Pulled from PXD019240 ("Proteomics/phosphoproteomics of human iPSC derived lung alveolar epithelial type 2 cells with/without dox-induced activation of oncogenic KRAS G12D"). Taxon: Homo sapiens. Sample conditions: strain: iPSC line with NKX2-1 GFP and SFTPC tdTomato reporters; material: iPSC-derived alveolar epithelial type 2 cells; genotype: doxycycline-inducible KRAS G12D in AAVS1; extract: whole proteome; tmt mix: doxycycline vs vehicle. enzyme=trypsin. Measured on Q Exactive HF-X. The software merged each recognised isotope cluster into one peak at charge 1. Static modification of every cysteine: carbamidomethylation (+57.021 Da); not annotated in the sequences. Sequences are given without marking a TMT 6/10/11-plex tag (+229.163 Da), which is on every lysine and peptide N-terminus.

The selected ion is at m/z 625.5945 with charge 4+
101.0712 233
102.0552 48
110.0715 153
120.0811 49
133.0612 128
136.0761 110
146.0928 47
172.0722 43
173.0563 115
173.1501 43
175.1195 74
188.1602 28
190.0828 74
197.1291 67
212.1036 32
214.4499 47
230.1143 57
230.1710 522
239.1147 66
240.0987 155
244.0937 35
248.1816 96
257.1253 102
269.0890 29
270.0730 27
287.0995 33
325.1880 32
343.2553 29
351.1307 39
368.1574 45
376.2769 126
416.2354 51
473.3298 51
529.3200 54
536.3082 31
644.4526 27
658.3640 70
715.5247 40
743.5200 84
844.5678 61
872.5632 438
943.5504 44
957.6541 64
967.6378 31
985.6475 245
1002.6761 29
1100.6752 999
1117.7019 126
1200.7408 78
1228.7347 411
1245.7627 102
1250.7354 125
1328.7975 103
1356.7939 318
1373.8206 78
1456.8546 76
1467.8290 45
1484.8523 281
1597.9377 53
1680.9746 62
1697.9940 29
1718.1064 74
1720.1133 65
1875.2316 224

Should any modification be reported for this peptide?
No.

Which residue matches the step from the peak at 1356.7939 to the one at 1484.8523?
The gap equals 128.0584 and corresponds to glutamine (Q), which has a residue mass of 128.0586.

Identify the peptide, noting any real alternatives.
GKVEIDQQQLTQQQLNGN
Confidence in the match: confident, 99%

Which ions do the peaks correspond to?
ion	m/z
b6	1100.6752
whole tag	230.1710
b4	872.5632
b7	1228.7347
b8	1356.7939
b9	1484.8523
b5	985.6475
imm. Q	101.0712
y1	133.0612
y2-NH3	173.0563
a8	1328.7975
int. QQ	257.1253
b3	743.5200
a7	1200.7408
a9	1456.8546
y2	190.0828
a5	957.6541
b11-H2O	1680.9746
a4	844.5678
int. TQ	230.1143
b10	1597.9377
imm. E	102.0552
b9-NH3	1467.8290
y2-H2O	172.0722
a3	715.5247
int. DQ	244.0937
y3-NH3	287.0995
int. TQ-H2O	212.1036
b5-H2O	967.6378
b2	644.4526

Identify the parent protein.
PHD finger protein 6 (PHF6, Q8IWS0), residues 348 to 365.

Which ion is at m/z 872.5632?
At m/z 872.5632 the ion is b4, which denotes the first 4 residues (GKVE), charge 1+.

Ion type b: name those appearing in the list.
b2, b3, b4, b5, b6, b7, b8, b9 and b10.